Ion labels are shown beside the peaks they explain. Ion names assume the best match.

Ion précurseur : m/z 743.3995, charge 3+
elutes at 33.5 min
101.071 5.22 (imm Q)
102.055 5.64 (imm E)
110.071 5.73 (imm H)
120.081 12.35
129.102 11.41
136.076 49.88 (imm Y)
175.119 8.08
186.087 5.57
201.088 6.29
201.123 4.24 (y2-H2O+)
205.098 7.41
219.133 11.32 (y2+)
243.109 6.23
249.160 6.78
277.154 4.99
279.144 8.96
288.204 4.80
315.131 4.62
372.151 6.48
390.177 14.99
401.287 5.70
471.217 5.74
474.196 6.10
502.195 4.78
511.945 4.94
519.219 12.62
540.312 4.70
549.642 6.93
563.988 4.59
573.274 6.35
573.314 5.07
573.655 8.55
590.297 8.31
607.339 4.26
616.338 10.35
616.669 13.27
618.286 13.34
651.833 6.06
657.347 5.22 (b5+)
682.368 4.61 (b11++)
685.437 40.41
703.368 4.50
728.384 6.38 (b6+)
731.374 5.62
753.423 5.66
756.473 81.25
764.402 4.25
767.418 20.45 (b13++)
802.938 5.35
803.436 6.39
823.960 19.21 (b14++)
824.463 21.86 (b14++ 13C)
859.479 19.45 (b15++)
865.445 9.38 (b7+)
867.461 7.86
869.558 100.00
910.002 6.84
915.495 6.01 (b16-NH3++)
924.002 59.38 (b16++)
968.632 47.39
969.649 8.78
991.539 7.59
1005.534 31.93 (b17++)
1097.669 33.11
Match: SRLHYAHKELQGLLAEYLS (confidence 99%)
Mods: none
Theoretical neutral mass: 2227.1750 Da
Backbone bonds with an ion: 9 of 18
Neutral mass: 2227.177 Da
Order taken from the database: S1-Y5, K8-Q11, G12-L13, L18-S19
Probable co-eluting peptide: FGGQEVIAGNIIIR, 2+, precursor 743.92. Ions: y1+ 175.119, b2+ 205.098, y2+ 288.204, b4+ 390.177, y3+ 401.287, b5+ 519.219, b6+ 618.286, y6+ 685.437, b7+ 731.374, y7+ 756.473, y8+ 869.558, y9+ 968.632, y10+ 1097.669

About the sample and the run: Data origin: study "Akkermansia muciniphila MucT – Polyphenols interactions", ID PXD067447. Sample source (organism): Akkermansia muciniphila ATCC BAA-835. Sample conditions: strain: MucT (ATCC BAA-835); material: cells; medium: basal medium; treatment: vehicle control; time: 12 h. The peptides result from digestion with trypsin. Instrument = Orbitrap Exploris 480; fragmentation = HCD.